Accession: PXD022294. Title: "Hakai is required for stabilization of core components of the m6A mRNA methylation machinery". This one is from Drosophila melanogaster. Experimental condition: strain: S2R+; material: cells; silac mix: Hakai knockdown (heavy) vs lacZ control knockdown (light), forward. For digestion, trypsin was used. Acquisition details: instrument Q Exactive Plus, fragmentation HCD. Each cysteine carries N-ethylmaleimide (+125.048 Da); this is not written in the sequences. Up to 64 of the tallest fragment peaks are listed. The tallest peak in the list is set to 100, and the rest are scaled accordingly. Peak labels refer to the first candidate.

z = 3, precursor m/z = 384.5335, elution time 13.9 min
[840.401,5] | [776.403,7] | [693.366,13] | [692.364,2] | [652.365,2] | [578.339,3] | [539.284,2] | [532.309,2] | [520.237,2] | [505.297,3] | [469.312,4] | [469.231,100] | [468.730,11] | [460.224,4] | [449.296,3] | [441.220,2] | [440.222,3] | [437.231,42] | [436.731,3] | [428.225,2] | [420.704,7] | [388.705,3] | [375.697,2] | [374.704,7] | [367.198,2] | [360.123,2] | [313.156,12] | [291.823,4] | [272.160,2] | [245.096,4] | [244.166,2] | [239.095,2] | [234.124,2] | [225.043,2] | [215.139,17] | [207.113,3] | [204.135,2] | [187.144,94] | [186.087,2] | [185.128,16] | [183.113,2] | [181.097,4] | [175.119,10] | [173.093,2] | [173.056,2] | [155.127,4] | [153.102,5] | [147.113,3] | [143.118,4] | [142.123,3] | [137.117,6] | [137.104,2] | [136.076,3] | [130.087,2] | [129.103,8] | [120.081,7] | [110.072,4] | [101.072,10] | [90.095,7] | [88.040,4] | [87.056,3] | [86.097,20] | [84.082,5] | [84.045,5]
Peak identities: 185.128 = y1 +R(+10); 449.296 = y3 +QK(+8); 578.339 = y4 +E; 693.366 = y5 +D; 840.401 = y6 +M(ox); 420.704 = y6 2+; 469.231 = y7 2+ +P; 313.156 = y7 3+; 215.139 = b2 +TL; 776.403 = y6-CH4SO; 388.705 = y6-CH4SO 2+; 437.231 = y7-CH4SO 2+; 460.224 = y7-H2O 2+; 441.220 = b4-H2O; 187.144 = a2; 245.096 = int(PM(ox)); 360.123 = int(PM(ox)D); 84.045 = E-H2O immonium; 86.097 = L/I immonium; 88.040 = D immonium; 101.072 = Q immonium
Possible sequences:
1. TLPM(ox)DEQK(+8)R(+10) [almost certain, 99%]
Mods: oxidation on M4, a heavy SILAC label on K8 and a heavy SILAC label on R9 | Formula: C34[13C]12H80N8[15N]6O17S | Monoisotopic mass: 1150.5771 Da | Precursor error: +1.3 ppm | Bonds covered: 6 of 8 | Order not fixed by the main ion series: T1-L2, Q7-K8